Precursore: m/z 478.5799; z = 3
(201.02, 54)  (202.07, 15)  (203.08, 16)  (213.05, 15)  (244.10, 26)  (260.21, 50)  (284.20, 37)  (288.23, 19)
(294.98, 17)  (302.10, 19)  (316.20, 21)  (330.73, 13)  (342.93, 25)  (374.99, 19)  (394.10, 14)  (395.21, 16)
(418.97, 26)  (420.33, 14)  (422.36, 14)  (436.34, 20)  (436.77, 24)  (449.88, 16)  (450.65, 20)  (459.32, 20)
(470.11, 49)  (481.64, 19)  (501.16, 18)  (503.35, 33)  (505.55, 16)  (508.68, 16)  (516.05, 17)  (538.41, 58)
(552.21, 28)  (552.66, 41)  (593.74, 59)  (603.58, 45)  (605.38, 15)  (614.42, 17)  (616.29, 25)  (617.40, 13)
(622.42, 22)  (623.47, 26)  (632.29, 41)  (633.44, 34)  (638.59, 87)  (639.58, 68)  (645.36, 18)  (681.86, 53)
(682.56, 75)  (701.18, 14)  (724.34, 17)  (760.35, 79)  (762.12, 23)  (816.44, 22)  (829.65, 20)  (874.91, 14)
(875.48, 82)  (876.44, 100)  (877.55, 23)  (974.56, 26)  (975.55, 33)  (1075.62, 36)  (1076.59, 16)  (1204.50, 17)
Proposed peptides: {"ASAETVDKEGWLK": "firm, 99%"}
Monoisotopic mass: 1432.7198 Da; Mass error: -1.4 ppm; Matched intensity: 30%; Bond coverage: 10 of 12; Precursor neutral mass: 1432.718 Da; Order not shown by the fragments: G10-W11, L12-K13
Fragment assignments:
260.21,y2
503.35,y4
538.41,y9 2+
632.29,y5
638.59,y11 2+
681.86,y12 2+
760.35,y6
875.48,y7
974.56,y8
1075.62,y9
1076.59,y9 M+1
1204.50,y10

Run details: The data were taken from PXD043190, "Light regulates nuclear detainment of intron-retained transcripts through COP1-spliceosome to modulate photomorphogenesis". Organism of origin: Arabidopsis thaliana. Sample details: genotype: DCS5 overexpression (YFP tag); treatment: immunoprecipitation bait DCS5 (YFP tag). The proteins were cleaved with trypsin. Spectra from Orbitrap Fusion, fragmentation method HCD. The fragment scans are low resolution (about ±0.5 m/z).